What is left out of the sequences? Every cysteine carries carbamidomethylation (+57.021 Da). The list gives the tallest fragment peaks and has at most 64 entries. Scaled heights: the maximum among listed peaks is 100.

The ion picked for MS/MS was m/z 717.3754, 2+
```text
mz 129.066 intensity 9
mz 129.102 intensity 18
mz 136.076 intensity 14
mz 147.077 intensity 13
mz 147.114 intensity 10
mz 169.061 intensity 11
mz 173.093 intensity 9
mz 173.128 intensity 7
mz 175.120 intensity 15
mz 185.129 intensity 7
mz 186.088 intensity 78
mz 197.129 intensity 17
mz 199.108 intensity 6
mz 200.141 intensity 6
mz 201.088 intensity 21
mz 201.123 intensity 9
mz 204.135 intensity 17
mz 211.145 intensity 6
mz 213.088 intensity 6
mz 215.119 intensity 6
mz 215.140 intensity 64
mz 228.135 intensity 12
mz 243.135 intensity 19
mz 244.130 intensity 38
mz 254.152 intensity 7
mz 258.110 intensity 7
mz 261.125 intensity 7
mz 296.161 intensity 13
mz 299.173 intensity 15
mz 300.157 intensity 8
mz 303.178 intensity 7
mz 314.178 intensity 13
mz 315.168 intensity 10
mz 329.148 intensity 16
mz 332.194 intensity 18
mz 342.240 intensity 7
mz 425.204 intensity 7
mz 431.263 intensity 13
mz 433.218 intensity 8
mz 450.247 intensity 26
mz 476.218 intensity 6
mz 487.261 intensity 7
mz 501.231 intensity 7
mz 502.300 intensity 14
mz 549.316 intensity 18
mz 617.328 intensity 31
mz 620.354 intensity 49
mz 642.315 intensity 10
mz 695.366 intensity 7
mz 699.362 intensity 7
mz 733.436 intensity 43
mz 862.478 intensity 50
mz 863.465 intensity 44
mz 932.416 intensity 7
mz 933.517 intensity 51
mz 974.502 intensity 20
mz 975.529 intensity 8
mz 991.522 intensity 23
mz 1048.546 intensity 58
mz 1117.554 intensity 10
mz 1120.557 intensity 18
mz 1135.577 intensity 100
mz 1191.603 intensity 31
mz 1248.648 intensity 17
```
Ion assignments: {"y1 +R": 175.120, "y2 +Q": 303.178, "y3 +F": 450.247, "y6 +VAL": 733.436, "y7 +E": 862.478, "y8 +A": 933.517, "y9 +D": 1048.546, "y10 +S": 1135.577, "y11 +L": 1248.648, "b2 +AN": 186.088, "b3 +L": 299.173, "b5 +SD": 501.231, "y3-NH3": 433.218, "y10-H2O": 1117.554, "b2-NH3": 169.061, "int(AE-CO)": 173.093, "int(LS-CO)": 173.128, "int(AL)": 185.129, "int(NL-CO)": 200.141, "int(AE)": 201.088, "int(LS)": 201.123, "int(NL)": 228.135, "int(AEV)": 300.157, "int(NLS)": 315.168}
Interpretation: ANLSDAEVALFQR
P(correct): 0.99
Chemical formula: C62H100N18O21
Calculated monoisotopic mass: 1432.7310 Da
Precursor mass error: +3.6 ppm
Bonds covered: 9 of 12
Residues whose order the peaks leave open: A1-N2, V8-L10

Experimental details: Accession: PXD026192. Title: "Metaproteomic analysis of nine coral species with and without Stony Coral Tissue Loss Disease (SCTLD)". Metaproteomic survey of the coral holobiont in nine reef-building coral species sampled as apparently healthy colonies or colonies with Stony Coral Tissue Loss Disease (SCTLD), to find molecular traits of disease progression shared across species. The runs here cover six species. The sample: organism: Diploria labyrinthiformis; material: coral nubbin (tissue with skeleton). Enzyme used for proteolysis: trypsin. The instrument in this experiment was Orbitrap Fusion Lumos.